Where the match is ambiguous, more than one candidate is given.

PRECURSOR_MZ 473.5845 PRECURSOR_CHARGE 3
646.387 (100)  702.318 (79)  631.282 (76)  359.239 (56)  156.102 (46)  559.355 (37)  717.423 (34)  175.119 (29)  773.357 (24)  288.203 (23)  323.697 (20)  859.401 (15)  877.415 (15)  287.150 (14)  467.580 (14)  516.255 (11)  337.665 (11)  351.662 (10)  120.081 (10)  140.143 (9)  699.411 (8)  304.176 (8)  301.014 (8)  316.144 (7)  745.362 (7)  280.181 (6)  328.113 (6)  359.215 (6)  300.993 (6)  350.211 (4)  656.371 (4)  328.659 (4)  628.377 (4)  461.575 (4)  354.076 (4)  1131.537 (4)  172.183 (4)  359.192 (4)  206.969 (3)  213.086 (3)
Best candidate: FRPDDAASK(+72.02)ALR
Estimated confidence: 90%
Formula: C61H99N19O20 | Calculated mass: 1417.7314 Da | Backbone bonds with an ion: 9 of 11 | Precursor neutral mass: 1417.732 Da | Residues whose order the peaks leave open: F1-R2, P3-D4
Peaks accounted for:
120.081  immonium F
175.119  y1
213.086  internal-PD
280.181  y4^2
287.150  b2-NH3
288.203  y2
304.176  b2
316.144  b5^2
323.697  y5^2
328.113  internal-PDD
350.211  y6-H2O^2
351.662  b6^2
359.192  internal-ASK(+72.02)
359.215  y6^2
359.239  y3
467.580  p-H2O^3
516.255  b4
559.355  y4
628.377  y5-H2O
631.282  b5
646.387  y5
699.411  y6-H2O
702.318  b6
717.423  y6
745.362  a7
773.357  b7
1131.537  b10

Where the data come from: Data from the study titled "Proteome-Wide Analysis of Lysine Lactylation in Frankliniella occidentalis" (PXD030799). The specimen is from Frankliniella sp. BIOUG14947-G11. Sample details: material: whole insect; extract: anti-lactyllysine immunoaffinity enrichment. The sample was digested using trypsin. Instrument: Q Exactive HF; fragmentation: HCD.